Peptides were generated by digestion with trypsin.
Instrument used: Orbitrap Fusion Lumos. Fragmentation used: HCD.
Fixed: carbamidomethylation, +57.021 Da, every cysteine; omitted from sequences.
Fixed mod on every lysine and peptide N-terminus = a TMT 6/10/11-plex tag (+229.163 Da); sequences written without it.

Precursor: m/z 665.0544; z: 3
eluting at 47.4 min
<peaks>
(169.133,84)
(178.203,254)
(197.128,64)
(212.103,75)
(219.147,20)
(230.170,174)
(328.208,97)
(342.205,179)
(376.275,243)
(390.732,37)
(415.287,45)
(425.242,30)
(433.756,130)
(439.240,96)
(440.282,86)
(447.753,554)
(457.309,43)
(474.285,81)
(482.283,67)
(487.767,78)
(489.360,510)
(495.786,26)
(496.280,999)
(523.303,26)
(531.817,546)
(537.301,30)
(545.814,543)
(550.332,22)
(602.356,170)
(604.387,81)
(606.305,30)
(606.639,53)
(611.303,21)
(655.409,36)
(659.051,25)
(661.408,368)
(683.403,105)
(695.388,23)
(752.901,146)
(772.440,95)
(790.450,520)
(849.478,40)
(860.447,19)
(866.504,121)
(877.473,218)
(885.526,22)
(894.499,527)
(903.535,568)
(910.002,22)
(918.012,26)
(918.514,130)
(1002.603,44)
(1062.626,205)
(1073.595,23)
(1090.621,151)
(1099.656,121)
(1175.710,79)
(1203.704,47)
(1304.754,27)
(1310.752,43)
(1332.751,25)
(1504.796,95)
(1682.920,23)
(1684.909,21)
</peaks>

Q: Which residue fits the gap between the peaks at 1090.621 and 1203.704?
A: Gap of 113.083 observed, consistent with residue mass 113.084 for leucine or isoleucine (L/I).

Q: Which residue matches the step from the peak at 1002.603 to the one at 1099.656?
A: Subtraction gives 97.053, which matches the residue mass of proline (P) (97.053).

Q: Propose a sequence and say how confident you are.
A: ARPEPNPVIEGDLK
Confidence: secure

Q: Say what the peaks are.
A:
PV-CO internal: 169.13
PV internal: 197.13
PN internal: 212.10
intact tag: 230.17
b4++: 342.21
y1: 376.28
b5++: 390.73
b6-NH3++: 439.24
b2-NH3: 440.28
b6++: 447.75
b2: 457.31
b7-NH3++: 487.77
y2: 489.36
b7++: 496.28
b8-NH3++: 537.30
b8++: 545.81
y8++: 550.33
b9++: 602.36
y3: 604.39
PVIEGD internal: 611.30
a4: 655.41
precursor-H2O+++: 659.05
y4: 661.41
b4: 683.40
b11++: 695.39
b12++: 752.90
y5-H2O: 772.44
y5: 790.45
a6: 866.50
b6-NH3: 877.47
y6-H2O: 885.53
b6: 894.50
y6: 903.54
y7: 1002.60
a8: 1062.63
b8-NH3: 1073.60
b8: 1090.62
y8: 1099.66
a9: 1175.71
b9: 1203.70
a10: 1304.75
y10: 1310.75
b10: 1332.75
b12: 1504.80

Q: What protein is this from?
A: NADH dehydrogenase [ubiquinone] 1 alpha subcomplex subunit 8 (Ndufa8, Q9DCJ5), residues 146 to 159.

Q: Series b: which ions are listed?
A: b2, b4, b5, b6, b7, b8, b9, b10, b11 and b12.